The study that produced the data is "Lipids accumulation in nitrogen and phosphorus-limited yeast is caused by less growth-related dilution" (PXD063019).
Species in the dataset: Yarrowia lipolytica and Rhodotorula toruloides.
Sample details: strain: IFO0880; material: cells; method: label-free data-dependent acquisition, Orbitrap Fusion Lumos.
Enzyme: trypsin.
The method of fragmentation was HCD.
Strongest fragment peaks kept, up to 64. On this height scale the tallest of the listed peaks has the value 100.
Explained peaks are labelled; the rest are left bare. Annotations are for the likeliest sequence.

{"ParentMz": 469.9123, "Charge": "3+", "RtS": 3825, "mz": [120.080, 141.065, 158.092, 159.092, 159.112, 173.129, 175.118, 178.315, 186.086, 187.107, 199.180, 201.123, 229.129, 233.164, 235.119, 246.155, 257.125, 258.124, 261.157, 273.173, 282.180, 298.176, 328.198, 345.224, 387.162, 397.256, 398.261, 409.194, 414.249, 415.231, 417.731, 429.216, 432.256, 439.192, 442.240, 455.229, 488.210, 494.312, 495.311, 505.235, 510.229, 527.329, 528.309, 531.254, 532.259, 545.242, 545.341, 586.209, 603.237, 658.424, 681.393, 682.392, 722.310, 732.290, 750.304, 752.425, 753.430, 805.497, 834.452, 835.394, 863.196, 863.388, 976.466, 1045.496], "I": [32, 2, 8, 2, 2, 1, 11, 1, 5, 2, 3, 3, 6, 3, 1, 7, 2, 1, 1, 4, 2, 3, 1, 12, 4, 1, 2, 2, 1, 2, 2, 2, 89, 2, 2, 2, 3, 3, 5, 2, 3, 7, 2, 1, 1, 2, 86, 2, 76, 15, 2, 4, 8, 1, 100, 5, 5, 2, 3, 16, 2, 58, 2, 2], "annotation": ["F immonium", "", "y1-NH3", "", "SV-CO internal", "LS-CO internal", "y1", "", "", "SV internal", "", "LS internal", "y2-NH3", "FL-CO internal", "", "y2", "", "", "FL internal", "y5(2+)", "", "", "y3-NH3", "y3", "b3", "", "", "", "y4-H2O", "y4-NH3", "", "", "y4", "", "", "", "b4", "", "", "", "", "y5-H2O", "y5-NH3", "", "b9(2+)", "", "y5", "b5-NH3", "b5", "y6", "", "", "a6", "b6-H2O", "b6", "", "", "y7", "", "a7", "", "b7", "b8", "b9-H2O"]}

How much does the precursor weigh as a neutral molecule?
The value is 1406.715 Da, the product of (m/z − 1.00728) and 3.

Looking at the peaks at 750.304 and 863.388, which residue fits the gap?
The difference is 113.084, which corresponds to leucine or isoleucine (L/I), residue mass 113.084.

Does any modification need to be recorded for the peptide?
No, there is none to report.

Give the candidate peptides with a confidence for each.
1. RDDTDFLLSVAR (confidence 0.99)

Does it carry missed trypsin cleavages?
1 missed: after R1.

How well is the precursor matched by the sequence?
Error in ppm: -0.2 (calculated m/z 469.9124).